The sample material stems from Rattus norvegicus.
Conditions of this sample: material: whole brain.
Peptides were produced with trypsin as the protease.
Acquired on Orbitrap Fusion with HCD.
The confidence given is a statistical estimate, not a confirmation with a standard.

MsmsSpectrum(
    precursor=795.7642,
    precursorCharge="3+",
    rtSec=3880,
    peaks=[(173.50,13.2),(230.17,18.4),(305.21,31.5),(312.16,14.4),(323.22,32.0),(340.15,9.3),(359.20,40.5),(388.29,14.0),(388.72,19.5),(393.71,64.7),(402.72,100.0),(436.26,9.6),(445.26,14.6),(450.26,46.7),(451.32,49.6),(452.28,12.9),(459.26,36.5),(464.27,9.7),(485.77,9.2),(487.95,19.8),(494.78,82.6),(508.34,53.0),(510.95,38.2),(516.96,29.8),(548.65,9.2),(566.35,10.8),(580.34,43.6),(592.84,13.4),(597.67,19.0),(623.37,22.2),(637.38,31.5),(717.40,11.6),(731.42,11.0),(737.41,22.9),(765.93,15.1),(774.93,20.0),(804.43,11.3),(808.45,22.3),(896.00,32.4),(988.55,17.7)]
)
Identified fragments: [(451.32, "y1"), (566.35, "y2"), (623.37, "y3"), (737.41, "y4"), (808.45, "y5"), (452.28, "b1"), (580.34, "b2"), (717.40, "b3"), (359.20, "b3(2+)"), (804.43, "b4"), (402.72, "b4(2+)"), (459.26, "b5(2+)"), (988.55, "b6"), (494.78, "b6(2+)"), (393.71, "b4-H2O(2+)"), (450.26, "b5-H2O(2+)"), (485.77, "b6-H2O(2+)"), (592.84, "b8-H2O(2+)"), (305.21, "intact tag")]
Suggested sequence: [TMTpro]-FQHSLAITNNFANGDK[TMTpro]
P(correct): 99%
Modified residues: a TMTpro tag on the N-terminus and a TMTpro tag on K16
Chemical formula: C94[13C]14H167N25[15N]4O31
Theoretical neutral mass: 2384.2734 Da
Error: -1.1 ppm
Cleavages seen: 11 of 15
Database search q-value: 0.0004
Protein match: Dedicator of cytokinesis 10 (Dock10, A0ABK0KZN9)
Protein positions: 1641-1656
Protein's organism: Rattus norvegicus
Observed mass: 2384.271 Da
Order taken from the database: I7-F11